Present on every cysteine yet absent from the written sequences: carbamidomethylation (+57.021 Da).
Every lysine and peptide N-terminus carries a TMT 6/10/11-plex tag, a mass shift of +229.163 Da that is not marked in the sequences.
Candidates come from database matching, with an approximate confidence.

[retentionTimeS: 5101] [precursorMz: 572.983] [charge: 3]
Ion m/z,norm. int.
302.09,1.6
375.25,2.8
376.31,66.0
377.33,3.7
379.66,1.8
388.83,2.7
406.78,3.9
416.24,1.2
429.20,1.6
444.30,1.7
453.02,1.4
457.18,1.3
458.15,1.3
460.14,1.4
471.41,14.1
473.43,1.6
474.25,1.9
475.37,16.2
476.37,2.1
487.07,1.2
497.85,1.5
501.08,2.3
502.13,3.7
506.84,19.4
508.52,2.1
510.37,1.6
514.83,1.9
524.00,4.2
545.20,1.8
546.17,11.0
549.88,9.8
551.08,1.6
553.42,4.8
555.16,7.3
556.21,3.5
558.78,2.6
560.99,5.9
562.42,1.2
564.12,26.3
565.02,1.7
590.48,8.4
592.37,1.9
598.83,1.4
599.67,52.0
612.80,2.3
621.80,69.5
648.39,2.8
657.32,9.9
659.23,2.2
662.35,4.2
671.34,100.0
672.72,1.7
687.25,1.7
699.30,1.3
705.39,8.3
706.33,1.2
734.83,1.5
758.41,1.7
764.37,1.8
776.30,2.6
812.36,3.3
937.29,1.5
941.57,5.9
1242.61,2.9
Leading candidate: SVVS[Dehydrated]DLEADDVK
Probability: 60%
Runners-up: SVVSD[Dehydrated]LEADDVK, 15%; S[Dehydrated]VVSDLEADDVK, 10%; something unlisted, 15%
Localization is not certain.
Protein match: DNA topoisomerase 2-alpha (TOP2A, P11388)
Protein positions: 1374-1385
Protein's organism: Homo sapiens
Peak annotations under the best match: 376.31 y1; 377.33 y1 iso1; 388.83 y5^2; 406.78 b6^2; 471.41 b7^2; 475.37 y2; 476.37 y2 iso1; 506.84 b8^2; 564.12 b9^2; 590.48 y3; 612.80 b10-H2O^2; 621.80 b10^2; 662.35 b11-H2O^2; 671.34 b11^2; 705.39 y4; 706.33 y4 iso1; 812.36 b6; 941.57 b7; 1242.61 b10

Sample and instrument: Sample source (organism): Homo sapiens. Proteins were digested with trypsin. Instrument: Orbitrap Fusion Lumos, CID. Fragments were measured at unit resolution, so match them within 0.5 m/z.